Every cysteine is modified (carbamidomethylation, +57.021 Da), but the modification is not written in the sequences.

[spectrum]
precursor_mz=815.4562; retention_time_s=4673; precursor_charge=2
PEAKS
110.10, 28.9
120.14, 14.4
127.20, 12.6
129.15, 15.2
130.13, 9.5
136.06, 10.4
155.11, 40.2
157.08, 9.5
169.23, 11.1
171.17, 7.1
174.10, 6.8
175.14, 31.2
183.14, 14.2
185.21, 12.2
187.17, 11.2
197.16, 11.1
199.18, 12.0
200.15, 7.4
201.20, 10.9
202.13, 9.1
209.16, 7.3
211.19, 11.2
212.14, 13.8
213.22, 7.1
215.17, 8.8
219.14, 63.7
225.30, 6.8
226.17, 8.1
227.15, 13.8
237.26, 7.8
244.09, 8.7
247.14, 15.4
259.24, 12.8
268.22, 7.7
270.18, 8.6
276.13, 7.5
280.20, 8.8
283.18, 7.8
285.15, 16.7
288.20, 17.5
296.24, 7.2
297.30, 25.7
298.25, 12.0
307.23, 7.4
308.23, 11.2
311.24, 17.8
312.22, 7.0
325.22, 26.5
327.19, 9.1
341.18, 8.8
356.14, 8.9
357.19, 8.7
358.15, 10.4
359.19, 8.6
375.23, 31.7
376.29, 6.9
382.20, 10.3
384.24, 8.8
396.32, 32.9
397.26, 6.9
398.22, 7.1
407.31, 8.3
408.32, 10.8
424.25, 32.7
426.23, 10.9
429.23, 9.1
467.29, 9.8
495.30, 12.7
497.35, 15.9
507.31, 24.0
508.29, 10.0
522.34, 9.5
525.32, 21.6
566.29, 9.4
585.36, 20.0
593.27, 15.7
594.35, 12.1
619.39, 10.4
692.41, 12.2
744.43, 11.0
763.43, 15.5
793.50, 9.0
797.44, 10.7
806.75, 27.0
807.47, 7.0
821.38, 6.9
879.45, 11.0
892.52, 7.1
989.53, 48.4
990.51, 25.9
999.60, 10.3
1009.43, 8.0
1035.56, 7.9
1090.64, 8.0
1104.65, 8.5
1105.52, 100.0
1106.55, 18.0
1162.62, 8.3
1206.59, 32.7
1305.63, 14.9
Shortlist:
* (+26.02)-KGIVTPEMEFIAIR [70%]
Peak annotations: 1105.52 -> y9+; 155.11 -> b1+; 396.32 -> a4+; 1206.59 -> y10+; 424.25 -> b4+; 175.14 -> y1+; 325.22 -> b3+; 297.30 -> a3+; 507.31 -> b5-H2O+; 525.32 -> b5+; 1106.55 -> y9+ 13C; 288.20 -> y2+; 497.35 -> a5+; 1305.63 -> y11+; 120.14 -> imm F; 212.14 -> b2+; 127.20 -> a1+; 308.23 -> b3-NH3+; 879.45 -> y7+; 619.39 -> y5+; 157.08 -> y1-H2O+; 341.18 -> y3-H2O+; 359.19 -> y3+; 270.18 -> y2-H2O+; 407.31 -> b4-NH3+; 307.23 -> b3-H2O+

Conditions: Biological source: Salmonella phage SPN3US. The sample: material: cells; medium: M9CA medium with glucose. Proteins were cut into peptides with trypsin. MS used: Orbitrap Fusion Lumos. Fragments were measured at unit resolution, so match them within 0.5 m/z.